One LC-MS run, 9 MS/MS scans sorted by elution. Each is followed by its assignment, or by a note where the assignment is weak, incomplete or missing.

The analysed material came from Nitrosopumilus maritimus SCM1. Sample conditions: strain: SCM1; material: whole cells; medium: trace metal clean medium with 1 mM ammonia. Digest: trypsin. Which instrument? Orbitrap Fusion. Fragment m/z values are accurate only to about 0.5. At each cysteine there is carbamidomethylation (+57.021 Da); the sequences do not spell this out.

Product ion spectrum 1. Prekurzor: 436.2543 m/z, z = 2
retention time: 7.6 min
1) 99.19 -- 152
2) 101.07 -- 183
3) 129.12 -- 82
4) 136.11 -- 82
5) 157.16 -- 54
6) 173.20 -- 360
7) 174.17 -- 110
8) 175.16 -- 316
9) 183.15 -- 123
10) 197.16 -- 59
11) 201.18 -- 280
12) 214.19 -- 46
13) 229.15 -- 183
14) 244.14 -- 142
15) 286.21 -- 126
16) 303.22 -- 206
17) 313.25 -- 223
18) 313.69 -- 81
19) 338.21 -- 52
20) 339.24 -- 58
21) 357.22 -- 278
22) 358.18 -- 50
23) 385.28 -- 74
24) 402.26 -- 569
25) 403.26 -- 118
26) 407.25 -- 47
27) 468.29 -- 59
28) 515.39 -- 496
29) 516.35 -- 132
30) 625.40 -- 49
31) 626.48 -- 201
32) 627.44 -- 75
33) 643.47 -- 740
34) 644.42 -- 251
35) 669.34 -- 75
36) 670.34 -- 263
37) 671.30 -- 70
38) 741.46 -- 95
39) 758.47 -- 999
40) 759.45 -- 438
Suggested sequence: IDQIVQR
Assignment confidence: secure
Cleavages seen: 6 of 6
Residues the ladder does not order: none
Annotated peaks: 175.16: y_1, 303.22: y_2, 402.26: y_3, 515.39: y_4, 643.47: y_5, 758.47: y_6, 229.15: b_2, 357.22: b_3, 157.16: y_1-H2O, 286.21: y_2-NH3, 385.28: y_3-NH3, 625.40: y_5-H2O, 626.48: y_5-NH3, 741.46: y_6-NH3, 339.24: b_3-H2O, 201.18: a_2, 669.34: a_6, 358.18: b_3 M+1, 403.26: y_3 M+1, 516.35: y_4 M+1, 627.44: y_5-NH3 M+1, 644.42: y_5 M+1, 759.45: y_6 M+1

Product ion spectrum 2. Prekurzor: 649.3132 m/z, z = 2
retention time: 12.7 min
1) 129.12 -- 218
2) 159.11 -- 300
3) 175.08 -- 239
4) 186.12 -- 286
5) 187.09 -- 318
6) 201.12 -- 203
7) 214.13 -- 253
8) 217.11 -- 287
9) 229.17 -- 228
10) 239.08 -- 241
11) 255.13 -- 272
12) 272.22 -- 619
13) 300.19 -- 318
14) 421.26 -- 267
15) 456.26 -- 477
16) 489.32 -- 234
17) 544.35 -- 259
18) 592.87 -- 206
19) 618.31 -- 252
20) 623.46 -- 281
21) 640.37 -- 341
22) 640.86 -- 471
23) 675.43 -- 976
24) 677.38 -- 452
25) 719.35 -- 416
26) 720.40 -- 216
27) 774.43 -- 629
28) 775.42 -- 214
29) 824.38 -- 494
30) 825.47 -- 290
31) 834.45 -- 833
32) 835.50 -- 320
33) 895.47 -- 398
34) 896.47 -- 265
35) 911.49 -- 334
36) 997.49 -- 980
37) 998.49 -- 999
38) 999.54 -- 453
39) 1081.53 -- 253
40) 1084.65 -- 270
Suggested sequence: ADIYDTEVSQR isolated at M+1
Assignment confidence: probable
Cleavages seen: 7 of 10
Residues the ladder does not order: A1-D2, V8-Q10
Annotated peaks: 175.08: y_1, 489.32: y_4, 618.31: y_5, 719.35: y_6, 834.45: y_7, 997.49: y_8, 187.09: b_2, 300.19: b_3, 159.11: a_2, 272.22: a_3, 720.40: y_6 M+1, 835.50: y_7 M+1

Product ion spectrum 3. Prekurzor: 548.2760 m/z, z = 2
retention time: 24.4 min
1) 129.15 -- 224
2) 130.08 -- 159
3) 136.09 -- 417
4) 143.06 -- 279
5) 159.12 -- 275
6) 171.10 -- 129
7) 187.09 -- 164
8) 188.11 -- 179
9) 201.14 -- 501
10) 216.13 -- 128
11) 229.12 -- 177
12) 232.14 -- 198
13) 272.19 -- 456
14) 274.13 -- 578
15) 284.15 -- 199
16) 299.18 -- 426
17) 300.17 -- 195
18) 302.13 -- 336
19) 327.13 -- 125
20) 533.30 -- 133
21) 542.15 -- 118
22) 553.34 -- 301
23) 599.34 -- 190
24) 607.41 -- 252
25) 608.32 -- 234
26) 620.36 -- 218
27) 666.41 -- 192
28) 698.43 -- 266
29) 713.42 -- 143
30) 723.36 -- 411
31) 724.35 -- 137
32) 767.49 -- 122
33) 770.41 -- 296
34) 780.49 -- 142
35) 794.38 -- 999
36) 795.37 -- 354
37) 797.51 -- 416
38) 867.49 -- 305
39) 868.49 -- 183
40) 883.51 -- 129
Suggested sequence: DISNLSSFGR
Assignment confidence: probable
Cleavages seen: 5 of 9
Residues the ladder does not order: D1-I2, S6-F8, G9-R10
Annotated peaks: 232.14: y_2, 553.34: y_5, 666.41: y_6, 780.49: y_7, 867.49: y_8, 229.12: b_2, 201.14: a_2, 868.49: y_8 M+1

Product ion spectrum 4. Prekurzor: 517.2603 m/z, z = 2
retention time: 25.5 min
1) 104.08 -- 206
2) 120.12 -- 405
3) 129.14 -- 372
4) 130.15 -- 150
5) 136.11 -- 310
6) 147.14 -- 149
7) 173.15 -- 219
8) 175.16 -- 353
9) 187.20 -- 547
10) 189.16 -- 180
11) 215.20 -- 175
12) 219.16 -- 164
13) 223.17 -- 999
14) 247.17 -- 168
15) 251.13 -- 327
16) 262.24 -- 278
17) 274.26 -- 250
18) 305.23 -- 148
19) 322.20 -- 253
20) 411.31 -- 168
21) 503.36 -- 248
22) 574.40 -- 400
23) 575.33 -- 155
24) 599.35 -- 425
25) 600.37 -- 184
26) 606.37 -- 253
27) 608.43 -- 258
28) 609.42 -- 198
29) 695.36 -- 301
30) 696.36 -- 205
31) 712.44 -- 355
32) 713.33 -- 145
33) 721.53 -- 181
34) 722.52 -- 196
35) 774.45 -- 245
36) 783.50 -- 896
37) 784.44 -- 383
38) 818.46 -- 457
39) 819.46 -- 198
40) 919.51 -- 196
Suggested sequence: SYAINYFR
Assignment confidence: secure
Cleavages seen: 4 of 7
Residues the ladder does not order: S1-Y2, N5-F7
Annotated peaks: 175.16: y_1, 599.35: y_4, 712.44: y_5, 783.50: y_6, 251.13: b_2, 305.23: y_2-NH3, 223.17: a_2, 322.20: b_3 or y_2, 695.36: b_6-NH3 or y_5-NH3, 120.12: imm. F, 136.11: imm. Y, 600.37: y_4 M+1, 713.33: y_5 M+1, 784.44: y_6 M+1

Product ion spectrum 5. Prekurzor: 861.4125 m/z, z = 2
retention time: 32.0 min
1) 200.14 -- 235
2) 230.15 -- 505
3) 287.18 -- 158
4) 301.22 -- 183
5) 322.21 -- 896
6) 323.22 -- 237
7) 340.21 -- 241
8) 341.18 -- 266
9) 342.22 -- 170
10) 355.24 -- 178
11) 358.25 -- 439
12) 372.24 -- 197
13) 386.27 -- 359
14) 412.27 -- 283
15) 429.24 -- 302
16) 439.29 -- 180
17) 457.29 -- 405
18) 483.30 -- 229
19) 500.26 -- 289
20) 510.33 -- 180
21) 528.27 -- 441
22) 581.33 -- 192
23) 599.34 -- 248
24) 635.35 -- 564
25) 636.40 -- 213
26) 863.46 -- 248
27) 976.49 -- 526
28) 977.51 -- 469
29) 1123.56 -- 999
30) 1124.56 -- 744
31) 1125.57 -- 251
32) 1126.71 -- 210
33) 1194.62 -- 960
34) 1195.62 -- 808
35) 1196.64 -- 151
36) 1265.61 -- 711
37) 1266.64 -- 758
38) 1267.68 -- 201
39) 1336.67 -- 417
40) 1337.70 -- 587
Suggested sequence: GVTGAAAAFDPEPTDFR
Assignment confidence: probable
Cleavages seen: 7 of 16
Residues the ladder does not order: G1-A5, D10-E12, P13-D15, F16-R17
Annotated peaks: 322.21: y_2, 635.35: y_5, 976.49: y_8, 1123.56: y_9, 1194.62: y_10, 1265.61: y_11, 1336.67: y_12, 386.27: b_5, 457.29: b_6, 528.27: b_7, 599.34: b_8, 439.29: b_6-H2O, 510.33: b_7-H2O, 581.33: b_8-H2O, 230.15: a_3, 287.18: a_4, 358.25: a_5, 429.24: a_6, 500.26: a_7, 636.40: y_5 M+1, 1124.56: y_9 M+1, 1195.62: y_10 M+1

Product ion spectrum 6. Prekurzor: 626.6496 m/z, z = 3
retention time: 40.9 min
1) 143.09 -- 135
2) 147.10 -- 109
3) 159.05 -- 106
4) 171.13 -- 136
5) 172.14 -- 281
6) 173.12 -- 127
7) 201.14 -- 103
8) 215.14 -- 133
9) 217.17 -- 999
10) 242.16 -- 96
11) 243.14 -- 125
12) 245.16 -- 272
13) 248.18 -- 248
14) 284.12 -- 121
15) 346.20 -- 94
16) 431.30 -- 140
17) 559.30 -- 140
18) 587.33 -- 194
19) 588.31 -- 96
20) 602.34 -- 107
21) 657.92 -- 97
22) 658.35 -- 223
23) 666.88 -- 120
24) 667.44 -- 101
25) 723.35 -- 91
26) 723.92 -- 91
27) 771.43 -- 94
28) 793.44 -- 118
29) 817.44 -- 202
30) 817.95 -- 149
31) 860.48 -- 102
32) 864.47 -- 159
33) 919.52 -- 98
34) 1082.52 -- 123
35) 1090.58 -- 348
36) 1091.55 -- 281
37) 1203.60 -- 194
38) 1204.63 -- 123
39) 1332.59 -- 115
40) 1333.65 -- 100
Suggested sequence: MITSIELGDFLAHSDTK
Assignment confidence: secure
Cleavages seen: 11 of 16
Residues the ladder does not order: M1-I2, G8-F10, H13-D15
Annotated peaks: 147.10: y_1, 248.18: y_2, 587.33: y_5, 658.35: y_6, 771.43: y_7, 1090.58: y_10, 1203.60: y_11, 602.34: y_11++, 1332.59: y_12, 666.88: y_12++, 723.35: y_13++, 817.44: y_15++, 245.16: b_2, 346.20: b_3, 657.92: y_12-H2O++, 217.17: a_2, 588.31: y_5 M+1, 1091.55: y_10 M+1, 1204.63: y_11 M+1, 1333.65: y_12 M+1

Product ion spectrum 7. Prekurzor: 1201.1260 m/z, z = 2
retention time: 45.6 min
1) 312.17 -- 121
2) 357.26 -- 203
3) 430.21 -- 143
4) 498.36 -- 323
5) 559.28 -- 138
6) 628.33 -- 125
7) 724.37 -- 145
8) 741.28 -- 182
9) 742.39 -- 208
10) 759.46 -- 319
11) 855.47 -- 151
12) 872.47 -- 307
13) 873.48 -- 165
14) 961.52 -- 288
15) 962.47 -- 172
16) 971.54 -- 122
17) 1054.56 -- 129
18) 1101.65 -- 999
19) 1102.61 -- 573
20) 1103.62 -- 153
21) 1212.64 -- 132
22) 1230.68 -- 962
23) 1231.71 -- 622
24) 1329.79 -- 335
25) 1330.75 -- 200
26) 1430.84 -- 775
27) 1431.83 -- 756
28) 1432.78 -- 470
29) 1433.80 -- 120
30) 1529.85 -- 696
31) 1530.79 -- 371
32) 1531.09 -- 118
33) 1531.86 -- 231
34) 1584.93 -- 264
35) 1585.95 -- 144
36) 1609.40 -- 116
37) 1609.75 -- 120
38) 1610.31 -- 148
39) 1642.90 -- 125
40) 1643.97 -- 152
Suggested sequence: ISELDSNIVTVEPMNNFPIIR
Assignment confidence: probable
Cleavages seen: 8 of 20
Residues the ladder does not order: I1-N7, P13-N15, N16-F17, P18-R21
Annotated peaks: 498.36: y_4, 759.46: y_6, 1101.65: y_9, 1230.68: y_10, 1329.79: y_11, 1430.84: y_12, 1529.85: y_13, 1642.90: y_14, 872.47: b_8, 971.54: b_9, 1212.64: y_10-H2O, 312.17: b_3-H2O, 741.28: b_7-H2O, 742.39: b_7-NH3, 855.47: b_8-NH3, 1054.56: b_10-H2O, 628.33: y_5-NH3 or b_6-NH3, 1102.61: y_9 M+1, 1231.71: y_10 M+1, 1330.75: y_11 M+1, 1431.83: y_12 M+1, 1530.79: y_13 M+1, 1643.97: y_14 M+1

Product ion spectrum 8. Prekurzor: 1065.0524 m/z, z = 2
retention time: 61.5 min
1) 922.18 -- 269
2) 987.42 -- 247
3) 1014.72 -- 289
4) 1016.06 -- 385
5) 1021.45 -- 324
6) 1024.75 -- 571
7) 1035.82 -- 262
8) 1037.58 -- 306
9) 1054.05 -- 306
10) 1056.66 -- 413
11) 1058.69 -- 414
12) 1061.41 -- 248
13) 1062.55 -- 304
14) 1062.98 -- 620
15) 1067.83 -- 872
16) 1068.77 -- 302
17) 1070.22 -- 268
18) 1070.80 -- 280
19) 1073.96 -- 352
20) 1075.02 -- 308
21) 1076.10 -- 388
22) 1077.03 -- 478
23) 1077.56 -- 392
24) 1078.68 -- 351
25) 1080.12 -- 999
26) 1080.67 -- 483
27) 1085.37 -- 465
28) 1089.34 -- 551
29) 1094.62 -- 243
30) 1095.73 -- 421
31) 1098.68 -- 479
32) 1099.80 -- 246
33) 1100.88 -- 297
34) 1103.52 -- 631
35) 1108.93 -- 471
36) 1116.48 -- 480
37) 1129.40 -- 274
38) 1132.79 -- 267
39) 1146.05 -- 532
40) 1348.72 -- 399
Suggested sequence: IGPTDALLHLSQVMDDYLK
Assignment confidence: uncertain
Annotated peaks: 1098.68: y_9, 1348.72: y_11, 1099.80: y_9 M+1

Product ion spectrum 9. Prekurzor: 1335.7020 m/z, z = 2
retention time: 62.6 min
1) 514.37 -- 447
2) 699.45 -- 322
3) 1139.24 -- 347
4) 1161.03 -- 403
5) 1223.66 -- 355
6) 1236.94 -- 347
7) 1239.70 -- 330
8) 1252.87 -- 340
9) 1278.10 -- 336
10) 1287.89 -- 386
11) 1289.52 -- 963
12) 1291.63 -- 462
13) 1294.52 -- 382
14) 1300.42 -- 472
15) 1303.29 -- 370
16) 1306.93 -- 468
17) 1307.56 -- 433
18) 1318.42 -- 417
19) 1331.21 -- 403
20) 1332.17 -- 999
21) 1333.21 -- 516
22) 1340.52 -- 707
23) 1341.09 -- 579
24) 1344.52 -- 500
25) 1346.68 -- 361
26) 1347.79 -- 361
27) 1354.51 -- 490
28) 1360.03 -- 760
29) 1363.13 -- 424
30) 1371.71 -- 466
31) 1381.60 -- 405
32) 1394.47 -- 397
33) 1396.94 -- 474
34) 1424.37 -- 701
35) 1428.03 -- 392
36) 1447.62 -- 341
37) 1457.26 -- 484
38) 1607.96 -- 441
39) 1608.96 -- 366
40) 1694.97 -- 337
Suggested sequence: TLAESIMTESPELIETIIANPEIR
Assignment confidence: probable
Cleavages seen: 5 of 23
Residues the ladder does not order: T1-E9, P11-E12, L13-I18, A19-N20, P21-R24
Annotated peaks: 514.37: y_4, 699.45: y_6, 1381.60: y_12, 1607.96: y_14, 1694.97: y_15, 1289.52: b_12, 1608.96: y_14 M+1